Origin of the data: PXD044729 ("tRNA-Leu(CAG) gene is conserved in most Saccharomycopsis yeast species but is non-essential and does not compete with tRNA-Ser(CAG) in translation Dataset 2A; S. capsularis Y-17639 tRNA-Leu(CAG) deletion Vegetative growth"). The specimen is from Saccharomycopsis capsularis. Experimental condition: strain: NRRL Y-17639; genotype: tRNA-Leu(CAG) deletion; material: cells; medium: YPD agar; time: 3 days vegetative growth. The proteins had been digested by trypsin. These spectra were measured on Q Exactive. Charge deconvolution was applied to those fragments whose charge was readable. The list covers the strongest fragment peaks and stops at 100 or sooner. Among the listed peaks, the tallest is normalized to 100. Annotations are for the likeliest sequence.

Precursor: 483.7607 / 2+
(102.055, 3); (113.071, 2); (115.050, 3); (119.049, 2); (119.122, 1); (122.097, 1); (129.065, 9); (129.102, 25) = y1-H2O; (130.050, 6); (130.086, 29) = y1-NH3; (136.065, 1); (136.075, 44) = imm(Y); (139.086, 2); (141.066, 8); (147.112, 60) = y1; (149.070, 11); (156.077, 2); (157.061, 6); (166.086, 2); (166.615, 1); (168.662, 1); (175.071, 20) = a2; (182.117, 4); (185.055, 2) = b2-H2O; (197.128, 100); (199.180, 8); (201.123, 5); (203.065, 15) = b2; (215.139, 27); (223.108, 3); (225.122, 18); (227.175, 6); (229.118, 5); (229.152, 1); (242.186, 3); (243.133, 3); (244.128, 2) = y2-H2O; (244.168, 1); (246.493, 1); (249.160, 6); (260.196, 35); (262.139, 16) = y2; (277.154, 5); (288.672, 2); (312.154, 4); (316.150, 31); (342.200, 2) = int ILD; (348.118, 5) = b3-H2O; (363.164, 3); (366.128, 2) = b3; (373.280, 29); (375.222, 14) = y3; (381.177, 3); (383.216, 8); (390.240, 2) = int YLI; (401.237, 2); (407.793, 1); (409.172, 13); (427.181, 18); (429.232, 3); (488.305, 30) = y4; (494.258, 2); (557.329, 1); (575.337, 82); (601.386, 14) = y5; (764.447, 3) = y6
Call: DSYLILDK
Match confidence: 0.99
Modified residues: none | Elemental formula: C44H71N9O15 | Theoretical neutral mass: 965.5070 Da | Precursor mass error: -0.1 ppm | Intensity explained: 36% | Backbone bonds with an ion: 6 of 7 | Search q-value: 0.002 | From protein: 26S proteasome regulatory subunit 6A (DASC09_052740, A0AAV5QTW8) | Residues: 161-168 | Stretches of unproven order: D1-S2